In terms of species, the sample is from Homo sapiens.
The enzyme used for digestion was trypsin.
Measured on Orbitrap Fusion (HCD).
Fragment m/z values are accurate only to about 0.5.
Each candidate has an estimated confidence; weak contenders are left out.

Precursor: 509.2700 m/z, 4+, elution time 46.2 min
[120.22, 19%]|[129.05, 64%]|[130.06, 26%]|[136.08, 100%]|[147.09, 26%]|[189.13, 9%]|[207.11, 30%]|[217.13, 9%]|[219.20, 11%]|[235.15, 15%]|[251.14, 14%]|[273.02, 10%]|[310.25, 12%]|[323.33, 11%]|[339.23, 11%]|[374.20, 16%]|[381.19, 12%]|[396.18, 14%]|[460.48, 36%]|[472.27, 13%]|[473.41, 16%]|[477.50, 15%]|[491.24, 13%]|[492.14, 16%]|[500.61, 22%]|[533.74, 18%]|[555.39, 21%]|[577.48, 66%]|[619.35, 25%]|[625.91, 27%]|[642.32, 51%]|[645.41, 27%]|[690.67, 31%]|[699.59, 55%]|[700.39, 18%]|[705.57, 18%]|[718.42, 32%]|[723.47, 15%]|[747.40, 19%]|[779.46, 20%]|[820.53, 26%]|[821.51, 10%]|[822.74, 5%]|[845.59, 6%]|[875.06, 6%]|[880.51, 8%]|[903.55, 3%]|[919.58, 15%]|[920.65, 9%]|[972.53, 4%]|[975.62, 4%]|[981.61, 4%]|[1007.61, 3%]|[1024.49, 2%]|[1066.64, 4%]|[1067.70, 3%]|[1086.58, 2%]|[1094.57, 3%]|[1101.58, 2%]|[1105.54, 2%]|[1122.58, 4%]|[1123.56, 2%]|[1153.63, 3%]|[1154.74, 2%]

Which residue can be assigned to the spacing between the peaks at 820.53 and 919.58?
Peak-to-peak difference 99.05; matches valine (V), residue mass 99.07.

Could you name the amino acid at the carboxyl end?
K, lysine.

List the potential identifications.
* SEKPLYYSFVDKPVAYK (near certain)

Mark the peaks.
[(120.22, "immonium F"), (136.08, "immonium Y"), (147.09, "y1"), (189.13, "a2"), (217.13, "b2"), (310.25, "y2"), (381.19, "y3"), (460.48, "y8++"), (533.74, "y9++"), (555.39, "b5"), (577.48, "y5 or y10++"), (705.57, "y6"), (718.42, "b6"), (820.53, "y7"), (821.51, "y7 isotope"), (845.59, "y14++"), (919.58, "y8"), (920.65, "y8 isotope"), (1066.64, "y9"), (1067.70, "y9 isotope"), (1153.63, "y10"), (1154.74, "y10 isotope")]